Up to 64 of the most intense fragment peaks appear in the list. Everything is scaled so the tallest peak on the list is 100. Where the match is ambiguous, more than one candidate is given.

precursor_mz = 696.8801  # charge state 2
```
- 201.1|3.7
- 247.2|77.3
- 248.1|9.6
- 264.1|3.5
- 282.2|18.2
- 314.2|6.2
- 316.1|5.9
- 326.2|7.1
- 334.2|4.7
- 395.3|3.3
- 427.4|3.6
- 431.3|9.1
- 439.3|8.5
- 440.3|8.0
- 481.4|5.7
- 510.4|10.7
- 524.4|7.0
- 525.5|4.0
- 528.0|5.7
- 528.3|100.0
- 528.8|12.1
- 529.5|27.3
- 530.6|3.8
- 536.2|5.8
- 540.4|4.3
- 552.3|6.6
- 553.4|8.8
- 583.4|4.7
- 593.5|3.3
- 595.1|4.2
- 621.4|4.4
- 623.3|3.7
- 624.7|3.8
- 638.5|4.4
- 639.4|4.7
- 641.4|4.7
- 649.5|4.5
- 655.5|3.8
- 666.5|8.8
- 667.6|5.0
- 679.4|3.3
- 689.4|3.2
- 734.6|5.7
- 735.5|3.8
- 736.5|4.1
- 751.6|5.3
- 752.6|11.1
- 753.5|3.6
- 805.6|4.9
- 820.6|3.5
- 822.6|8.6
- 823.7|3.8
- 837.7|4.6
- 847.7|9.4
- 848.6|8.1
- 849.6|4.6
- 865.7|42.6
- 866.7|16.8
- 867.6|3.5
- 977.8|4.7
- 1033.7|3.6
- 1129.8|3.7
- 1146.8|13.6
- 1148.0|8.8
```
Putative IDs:
1) AKNPLDLLPPSPM [secure, 99%]
PTMs: none
Error: -1.9 ppm
Share of listed intensity explained: 58%
Bond coverage: 8 of 12
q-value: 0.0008
Cleavage: one end was not made by the enzyme
Residues whose order the peaks leave open: A1-N3, P4-L5, P12-M13
Matched peaks:
```
- 201.1|3.7 "none"
- 247.2|77.3 "y2"
- 248.1|9.6 "none"
- 264.1|3.5 "none"
- 282.2|18.2 "none"
- 314.2|6.2 "b3"
- 316.1|5.9 "y3-H2O"
- 326.2|7.1 "none"
- 334.2|4.7 "y3"
- 395.3|3.3 "none"
- 427.4|3.6 "none"
- 431.3|9.1 "y4"
- 439.3|8.5 "none"
- 440.3|8.0 "none"
- 481.4|5.7 "none"
- 510.4|10.7 "y5-H2O"
- 524.4|7.0 "b5"
- 525.5|4.0 "none"
- 528.0|5.7 "none"
- 528.3|100.0 "y5"
- 528.8|12.1 "none"
- 529.5|27.3 "none"
- 530.6|3.8 "none"
- 536.2|5.8 "none"
- 540.4|4.3 "none"
- 552.3|6.6 "none"
- 553.4|8.8 "none"
- 583.4|4.7 "none"
- 593.5|3.3 "none"
- 595.1|4.2 "none"
- 621.4|4.4 "b6-H2O"
- 623.3|3.7 "y6-H2O"
- 624.7|3.8 "none"
- 638.5|4.4 "none"
- 639.4|4.7 "b6"
- 641.4|4.7 "y6"
- 649.5|4.5 "none"
- 655.5|3.8 "none"
- 666.5|8.8 "none"
- 667.6|5.0 "none"
- 679.4|3.3 "none"
- 689.4|3.2 "none"
- 734.6|5.7 "b7-H2O"
- 735.5|3.8 "none"
- 736.5|4.1 "y7-H2O"
- 751.6|5.3 "none"
- 752.6|11.1 "b7"
- 753.5|3.6 "b7 13C"
- 805.6|4.9 "none"
- 820.6|3.5 "none"
- 822.6|8.6 "none"
- 823.7|3.8 "none"
- 837.7|4.6 "none"
- 847.7|9.4 "b8-H2O"
- 848.6|8.1 "none"
- 849.6|4.6 "none"
- 865.7|42.6 "b8"
- 866.7|16.8 "b8 13C"
- 867.6|3.5 "none"
- 977.8|4.7 "none"
- 1033.7|3.6 "none"
- 1129.8|3.7 "b11-NH3"
- 1146.8|13.6 "b11"
- 1148.0|8.8 "b11 13C"
```

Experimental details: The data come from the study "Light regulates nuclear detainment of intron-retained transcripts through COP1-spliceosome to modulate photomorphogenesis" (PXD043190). Derived from Arabidopsis thaliana. Conditions of this sample: genotype: DCS4 overexpression (Flag tag); treatment: immunoprecipitation bait DCS4 (Flag tag). Digestion of the proteins employed trypsin. Instrument: Orbitrap Fusion; fragmentation: HCD. Fragment masses are of low resolution, good to about 0.5 m/z.